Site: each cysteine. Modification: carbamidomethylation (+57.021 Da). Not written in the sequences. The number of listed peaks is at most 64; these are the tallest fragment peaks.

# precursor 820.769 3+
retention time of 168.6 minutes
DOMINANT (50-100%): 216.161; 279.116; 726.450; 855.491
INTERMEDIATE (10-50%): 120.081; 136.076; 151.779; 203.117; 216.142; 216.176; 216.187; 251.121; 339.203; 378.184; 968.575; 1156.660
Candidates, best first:
- FMVIASTFYMLSTIEGPIQAIK (prob. 90%)
Chemical formula: C115H182N24O31S2
Matched intensity: 65%
Bonds covered: 6 of 21
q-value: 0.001
Observed mass: 2459.285 Da
Residues whose order the peaks leave open: F1-M2, I4-L11, S12-T13, G16-K22
Ions assigned: 120.081: immonium F, 136.076: immonium Y, 251.121: a2, 279.116: b2, 339.203: internal-PIQ, 378.184: b3, 726.450: y7, 855.491: y8, 968.575: y9, 1156.660: y11

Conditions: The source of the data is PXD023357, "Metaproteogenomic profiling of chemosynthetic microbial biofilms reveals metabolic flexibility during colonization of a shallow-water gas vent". Conditions of this sample: organism: microbial mat metagenome (Epsilon- and Gammaproteobacteria); material: filamentous microbial biofilm; setting: shallow-water marine gas vent, about 3 m depth; extract: total protein, Laemmli buffer and urea, in-gel trypsin digest; method: label-free nanoLC-MS/MS, C18, Q Exactive HF, data-dependent acquisition. Digestion: trypsin.